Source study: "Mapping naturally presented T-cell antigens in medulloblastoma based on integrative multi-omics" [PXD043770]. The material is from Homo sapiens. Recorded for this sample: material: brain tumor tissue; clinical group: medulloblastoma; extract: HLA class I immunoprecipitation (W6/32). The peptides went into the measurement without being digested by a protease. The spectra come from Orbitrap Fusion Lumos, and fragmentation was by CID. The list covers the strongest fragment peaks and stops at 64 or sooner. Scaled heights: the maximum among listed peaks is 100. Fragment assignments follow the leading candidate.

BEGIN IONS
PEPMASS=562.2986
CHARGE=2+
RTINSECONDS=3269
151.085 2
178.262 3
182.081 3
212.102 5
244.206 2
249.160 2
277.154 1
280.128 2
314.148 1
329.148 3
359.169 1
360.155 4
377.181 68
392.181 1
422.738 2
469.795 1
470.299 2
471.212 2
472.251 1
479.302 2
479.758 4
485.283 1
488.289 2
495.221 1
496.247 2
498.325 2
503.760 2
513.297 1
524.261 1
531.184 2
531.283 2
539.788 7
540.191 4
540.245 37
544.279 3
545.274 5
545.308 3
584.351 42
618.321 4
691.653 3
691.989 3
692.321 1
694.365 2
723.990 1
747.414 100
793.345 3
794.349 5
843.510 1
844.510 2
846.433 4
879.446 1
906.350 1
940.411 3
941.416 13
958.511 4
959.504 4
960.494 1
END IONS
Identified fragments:
y2 +NF 280.128
y3 +P 377.181
y4 +Y 540.245
b4 485.283
b5 +V 584.351
b6 +Y 747.414
b7^2 +P 422.738
b8 +N 958.511
b8^2 479.758
y3-H2O 359.169
y3-NH3 360.155
PN internal 212.102
Candidate: RTINVYPNF, 99%
PTMs: none
Monoisotopic mass: 1122.5822 Da
Error: +0.4 ppm
Intensity explained: 70%
Protein: NADH dehydrogenase [ubiquinone] 1 beta subcomplex subunit 4 (NDUFB4, O95168)
Position in protein: 72-80
Taxon: Homo sapiens
Measured neutral mass: 1122.583 Da
Order not shown by the fragments: R1-N4